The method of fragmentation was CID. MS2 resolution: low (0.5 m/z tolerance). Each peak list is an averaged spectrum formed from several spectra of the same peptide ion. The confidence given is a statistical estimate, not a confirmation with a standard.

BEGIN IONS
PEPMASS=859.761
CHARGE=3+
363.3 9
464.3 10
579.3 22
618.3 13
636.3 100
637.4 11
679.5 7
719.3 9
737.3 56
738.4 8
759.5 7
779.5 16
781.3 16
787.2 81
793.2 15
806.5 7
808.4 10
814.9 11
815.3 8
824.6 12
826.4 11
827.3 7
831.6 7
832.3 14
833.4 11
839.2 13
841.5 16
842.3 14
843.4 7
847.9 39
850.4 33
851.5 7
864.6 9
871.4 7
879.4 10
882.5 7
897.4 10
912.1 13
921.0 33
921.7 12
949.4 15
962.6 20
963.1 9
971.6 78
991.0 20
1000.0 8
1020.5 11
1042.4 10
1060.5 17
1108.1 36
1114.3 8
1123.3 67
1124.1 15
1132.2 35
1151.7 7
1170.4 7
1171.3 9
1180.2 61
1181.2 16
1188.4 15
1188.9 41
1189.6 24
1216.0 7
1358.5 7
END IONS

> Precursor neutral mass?
M = (m/z − 1.00728) × 3 = 2576.261 Da.

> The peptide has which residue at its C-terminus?
Lysine [K].

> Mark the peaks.
363.3 is y3 +SEK, 464.3 is y4 +T, 579.3 is y5 +D, 636.3 is y6 +G, 737.3 is y7 +T, 850.4 is y8 +L, 949.4 is y9 +V, 1020.5 is y10 +A, 759.5 is y16^2+, 1132.2 is y23^2+, 1188.9 is y24^2+ +N, 826.4 is b8, 897.4 is b9 +A, 1060.5 is b10 +Y, 779.5 is b16^2+, 814.9 is b17^2+ +A, 864.6 is b18^2+ +V, 921.0 is b19^2+ +L, 971.6 is b20^2+ +T, 1000.0 is b21^2+ +G, 1108.1 is b23^2+ +DT, 1151.7 is b24^2+ +S, 1216.0 is b25^2+ +E, 618.3 is y6-18, 719.3 is y7-18, 1180.2 is y24-18^2+, 808.4 is b8-18, 879.4 is b9-18, 1042.4 is b10-18, 912.1 is b19-18^2+, 962.6 is b20-18^2+, 991.0 is b21-18^2+, 637.4 is y6 isotope, 738.4 is y7 isotope, 827.3 is b8 isotope, 851.5 is y8 isotope

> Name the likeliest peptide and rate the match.
SINPDEAVAYGAAVQAAVLTGDTSEK
Est. probability: 0.99

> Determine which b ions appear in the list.
b8, b9, b10, b16, b17, b18, b19, b20, b21, b23, b24 and b25.